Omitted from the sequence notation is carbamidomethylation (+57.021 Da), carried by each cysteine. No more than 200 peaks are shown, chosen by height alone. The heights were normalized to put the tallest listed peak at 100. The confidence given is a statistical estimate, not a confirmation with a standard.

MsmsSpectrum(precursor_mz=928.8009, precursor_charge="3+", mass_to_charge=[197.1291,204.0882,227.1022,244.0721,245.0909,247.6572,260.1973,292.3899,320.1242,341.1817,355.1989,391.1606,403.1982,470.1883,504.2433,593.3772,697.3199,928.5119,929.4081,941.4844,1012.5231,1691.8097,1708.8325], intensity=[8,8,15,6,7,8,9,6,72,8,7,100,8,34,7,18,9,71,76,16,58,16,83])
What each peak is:
| m/z | ion |
|---|---|
| 260.1973 | y2 |
| 593.3772 | y5 |
| 941.4844 | y8 |
| 1012.5231 | y9 |
| 1708.8325 | y15 |
| 320.1242 | b2 |
| 391.1606 | b3 |
| 504.2433 | b4 |
| 1691.8097 | y15-NH3 |
| 227.1022 | PE internal |
| 403.1982 | W(diox)AL internal |
| 470.1883 | PEQD internal |
Rank 1: TW(diox)ALTTAVSIPEQDNIACTSPHVLK (0.40)

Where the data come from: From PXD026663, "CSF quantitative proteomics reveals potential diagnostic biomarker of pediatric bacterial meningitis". This one is from Homo sapiens. Sample conditions: material: cerebrospinal fluid. The protease here was trypsin. The mass spectrometer used for acquisition was Q Exactive. These are deconvoluted peaks, so an ion of higher charge, the precursor included, can appear at its 1+ m/z.